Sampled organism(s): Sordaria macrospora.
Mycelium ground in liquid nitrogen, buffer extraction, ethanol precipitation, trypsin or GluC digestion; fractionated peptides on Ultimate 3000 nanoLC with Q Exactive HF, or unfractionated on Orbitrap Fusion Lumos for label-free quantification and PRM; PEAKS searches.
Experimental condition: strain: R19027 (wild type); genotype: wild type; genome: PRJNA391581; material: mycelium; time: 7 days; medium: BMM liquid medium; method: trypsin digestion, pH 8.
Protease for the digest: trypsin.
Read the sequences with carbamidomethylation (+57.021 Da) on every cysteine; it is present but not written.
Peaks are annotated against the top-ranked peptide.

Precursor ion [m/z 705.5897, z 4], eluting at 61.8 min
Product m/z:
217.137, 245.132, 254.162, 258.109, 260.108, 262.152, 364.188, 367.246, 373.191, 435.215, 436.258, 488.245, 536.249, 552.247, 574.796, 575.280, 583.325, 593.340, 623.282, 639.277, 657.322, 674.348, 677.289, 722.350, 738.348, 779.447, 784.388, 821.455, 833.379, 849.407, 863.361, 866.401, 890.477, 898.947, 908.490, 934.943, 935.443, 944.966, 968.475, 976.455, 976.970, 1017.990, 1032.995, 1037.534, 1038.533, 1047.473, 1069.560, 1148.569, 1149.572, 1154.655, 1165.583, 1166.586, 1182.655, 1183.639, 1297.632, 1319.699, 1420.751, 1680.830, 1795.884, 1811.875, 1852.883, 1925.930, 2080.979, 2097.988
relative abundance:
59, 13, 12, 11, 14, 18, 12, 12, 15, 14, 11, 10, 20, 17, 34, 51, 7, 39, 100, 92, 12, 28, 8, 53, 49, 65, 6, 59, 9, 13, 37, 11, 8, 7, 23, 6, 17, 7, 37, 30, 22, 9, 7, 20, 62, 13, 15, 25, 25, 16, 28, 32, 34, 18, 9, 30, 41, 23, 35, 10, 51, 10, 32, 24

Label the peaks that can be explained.
536.249 y4, 623.282 y5, 722.350 y6, 254.162 b2, 367.246 b3, 593.340 b5, 821.455 b7, 1069.560 b9, 1182.655 b10, 1319.699 b11, 1420.751 b12, 784.388 b13(2+), 1811.875 b15, 934.943 b16(2+), 657.322 b17(3+), 2097.988 b18, 833.379 y7-NH3, 583.325 b10-NH3(2+), 976.455 b17-H2O(2+), 976.970 b17-NH3(2+), 2080.979 b18-NH3, 1154.655 a10

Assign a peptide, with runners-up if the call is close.
RPLPEIDFTIHTM[Oxidation]EDGTQVSTMER (high, 85%) or RPLPEIDFTIHTMEDGTQVSTM[Oxidation]ER (very low, 15%)
Likely also present: IMQEEPVFAFAK (2+, m/z 705.36): 245.132 b2, 373.191 b3, 436.258 y4, 779.447 y7, 908.490 y8, 1037.534 y9, 1165.583 y10